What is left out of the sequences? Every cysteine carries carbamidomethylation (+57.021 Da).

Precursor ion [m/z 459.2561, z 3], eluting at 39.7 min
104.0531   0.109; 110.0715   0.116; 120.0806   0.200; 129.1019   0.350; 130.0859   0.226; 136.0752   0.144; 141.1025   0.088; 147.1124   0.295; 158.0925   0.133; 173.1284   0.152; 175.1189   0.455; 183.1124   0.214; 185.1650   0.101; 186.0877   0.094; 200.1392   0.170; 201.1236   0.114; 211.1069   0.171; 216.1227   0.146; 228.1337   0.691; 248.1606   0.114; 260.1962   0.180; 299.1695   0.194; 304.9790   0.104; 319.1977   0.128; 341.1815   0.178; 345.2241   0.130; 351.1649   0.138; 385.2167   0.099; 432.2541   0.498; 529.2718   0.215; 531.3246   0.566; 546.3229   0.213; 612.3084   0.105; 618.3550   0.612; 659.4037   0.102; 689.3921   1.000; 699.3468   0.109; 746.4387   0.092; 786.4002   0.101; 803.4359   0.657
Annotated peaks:
mz,ion
147.11,y(1) +K
248.16,y(2) +T
319.20,y(3) +A
546.32,y(5) +NL
659.40,y(6) +L
746.44,y(7) +S
385.22,b(3) +REV
529.27,b(5) +SG
129.10,y(1)-H2O
130.09,y(1)-NH3
612.31,b(6)-H2O
699.35,b(7)-H2O
Proposed peptide: REVSGTSLNLATK, 99%
Modifications: none; Chemical formula: C57H102N18O21; Monoisotopic mass: 1374.7467 Da; Error: -0.2 ppm; Cleavages seen: 8 of 12; Order not fixed by the main ion series: R1-V3, S4-G5, N9-L10

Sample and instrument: Proteins were digested with trypsin. Acquisition details: instrument Q Exactive HF-X, fragmentation HCD.